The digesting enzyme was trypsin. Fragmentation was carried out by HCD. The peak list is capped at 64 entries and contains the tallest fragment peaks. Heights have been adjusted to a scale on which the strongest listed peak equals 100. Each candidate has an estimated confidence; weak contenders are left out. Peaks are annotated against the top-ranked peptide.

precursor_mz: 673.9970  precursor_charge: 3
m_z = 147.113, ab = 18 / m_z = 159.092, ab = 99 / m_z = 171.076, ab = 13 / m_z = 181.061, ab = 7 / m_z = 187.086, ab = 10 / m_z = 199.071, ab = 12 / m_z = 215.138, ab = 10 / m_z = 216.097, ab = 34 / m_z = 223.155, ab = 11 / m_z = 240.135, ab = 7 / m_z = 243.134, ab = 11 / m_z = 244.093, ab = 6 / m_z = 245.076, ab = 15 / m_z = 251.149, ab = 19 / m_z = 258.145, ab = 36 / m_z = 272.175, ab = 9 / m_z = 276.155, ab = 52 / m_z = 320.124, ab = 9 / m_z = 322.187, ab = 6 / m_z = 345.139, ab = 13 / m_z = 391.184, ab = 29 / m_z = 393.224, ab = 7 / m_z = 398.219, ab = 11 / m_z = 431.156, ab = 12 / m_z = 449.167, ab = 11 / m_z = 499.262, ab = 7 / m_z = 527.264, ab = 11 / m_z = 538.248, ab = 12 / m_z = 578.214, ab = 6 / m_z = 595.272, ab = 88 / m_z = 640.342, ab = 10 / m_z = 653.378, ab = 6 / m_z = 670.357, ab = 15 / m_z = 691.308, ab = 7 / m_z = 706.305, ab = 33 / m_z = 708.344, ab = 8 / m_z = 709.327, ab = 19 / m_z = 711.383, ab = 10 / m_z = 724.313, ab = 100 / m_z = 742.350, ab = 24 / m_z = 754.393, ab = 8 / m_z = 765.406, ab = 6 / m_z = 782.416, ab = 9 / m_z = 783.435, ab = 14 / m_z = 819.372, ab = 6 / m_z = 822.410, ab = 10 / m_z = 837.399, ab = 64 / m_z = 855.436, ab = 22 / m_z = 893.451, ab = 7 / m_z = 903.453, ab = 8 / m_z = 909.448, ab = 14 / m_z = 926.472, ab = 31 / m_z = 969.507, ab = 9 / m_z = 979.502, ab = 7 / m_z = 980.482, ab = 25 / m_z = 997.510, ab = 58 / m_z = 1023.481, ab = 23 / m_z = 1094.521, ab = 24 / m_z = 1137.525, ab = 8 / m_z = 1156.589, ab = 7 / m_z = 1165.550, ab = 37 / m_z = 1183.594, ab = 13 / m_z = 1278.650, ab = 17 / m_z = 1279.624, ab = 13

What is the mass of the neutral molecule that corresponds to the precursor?
Multiplying (m/z − 1.00728) by 3 gives a neutral mass of 2018.969 Da.

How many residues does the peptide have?
A total of 17 residues.

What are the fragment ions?
* 724.313 = y6
* 159.092 = immonium W
* 595.272 = y5
* 837.399 = y7
* 997.510 = b9
* 276.155 = y2
* 1165.550 = y10
* 258.145 = y2-18
* 216.097 = b2
* 706.305 = y6-18
* 926.472 = b8
* 391.184 = y3
* 980.482 = b9-17
* 1094.521 = y9
* 742.350 = b6
* 1023.481 = y8
* 855.436 = b7
* 251.149 = int. LH
* 147.113 = y1
* 245.076 = int. DE
* 909.448 = b8-17
* 1183.594 = b10
* 345.139 = b3
* 538.248 = y4
* 199.071 = b2-17
* 398.219 = int. FLH
* 223.155 = int. LH-28
* 243.134 = int. LE
* 527.264 = int. EFLH
* 449.167 = int. EGFD
* 215.138 = int. LE-28
* 187.086 = y3-18^2+
* 320.124 = int. GFD
* 708.344 = y12^2+
* 979.502 = b9-18
* 393.224 = int. HLAA
* 499.262 = b9^2+
* 244.093 = int. NE
* 322.187 = int. HLA

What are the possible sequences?
TNEFLHLAAWLEGFDEK
Probability: 99%
Probable co-eluting peptide: LGDHATNIAEDVIFAFTGK [z=3] - y6 670.357, b7 709.327, y7 783.435, b8 822.410, b9 893.451